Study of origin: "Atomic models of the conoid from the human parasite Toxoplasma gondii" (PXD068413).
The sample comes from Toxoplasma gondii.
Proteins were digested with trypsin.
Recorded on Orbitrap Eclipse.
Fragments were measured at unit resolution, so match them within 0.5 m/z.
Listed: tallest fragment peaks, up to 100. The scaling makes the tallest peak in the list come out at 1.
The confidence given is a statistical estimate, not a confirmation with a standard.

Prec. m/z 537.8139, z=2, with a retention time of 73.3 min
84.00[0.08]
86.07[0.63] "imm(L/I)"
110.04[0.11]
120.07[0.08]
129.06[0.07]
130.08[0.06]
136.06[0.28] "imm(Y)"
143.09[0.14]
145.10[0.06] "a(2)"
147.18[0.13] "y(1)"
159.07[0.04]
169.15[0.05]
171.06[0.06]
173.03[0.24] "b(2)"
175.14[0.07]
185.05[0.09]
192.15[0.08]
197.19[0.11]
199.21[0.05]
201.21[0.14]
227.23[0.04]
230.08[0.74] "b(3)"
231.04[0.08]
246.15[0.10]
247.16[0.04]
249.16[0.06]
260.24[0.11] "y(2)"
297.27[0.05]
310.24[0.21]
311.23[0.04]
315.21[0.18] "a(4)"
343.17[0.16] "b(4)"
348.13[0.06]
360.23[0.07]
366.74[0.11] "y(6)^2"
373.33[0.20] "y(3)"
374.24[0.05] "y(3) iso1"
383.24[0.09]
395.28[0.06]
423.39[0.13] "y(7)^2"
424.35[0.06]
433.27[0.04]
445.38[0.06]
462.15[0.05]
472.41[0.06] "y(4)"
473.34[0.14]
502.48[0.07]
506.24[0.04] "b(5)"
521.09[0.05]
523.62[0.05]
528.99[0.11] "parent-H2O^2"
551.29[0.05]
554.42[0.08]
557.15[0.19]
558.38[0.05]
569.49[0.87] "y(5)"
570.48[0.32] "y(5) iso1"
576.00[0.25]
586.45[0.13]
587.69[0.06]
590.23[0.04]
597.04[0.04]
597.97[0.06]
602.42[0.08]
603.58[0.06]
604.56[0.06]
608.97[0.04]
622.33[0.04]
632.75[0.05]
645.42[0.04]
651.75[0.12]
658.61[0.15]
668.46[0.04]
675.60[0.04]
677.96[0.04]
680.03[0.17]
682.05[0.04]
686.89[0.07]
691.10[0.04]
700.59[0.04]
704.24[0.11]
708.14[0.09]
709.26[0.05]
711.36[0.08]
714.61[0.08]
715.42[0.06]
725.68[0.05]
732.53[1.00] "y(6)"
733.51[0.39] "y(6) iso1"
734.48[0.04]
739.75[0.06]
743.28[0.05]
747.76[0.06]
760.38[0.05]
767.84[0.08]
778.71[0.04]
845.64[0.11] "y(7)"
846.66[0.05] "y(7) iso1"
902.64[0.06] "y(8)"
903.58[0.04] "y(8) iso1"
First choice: DGGLYPVLLK - near certain
Mods: none
Molecular formula: C51H83N11O14
Calculated mass: 1073.6121 Da
Precursor error: +1.1 ppm
Matched intensity: 52%
Bonds covered: 8 of 9
Organism: Toxoplasma gondii
Precursor neutral mass: 1073.613 Da
Residues whose order the peaks leave open: D1-G2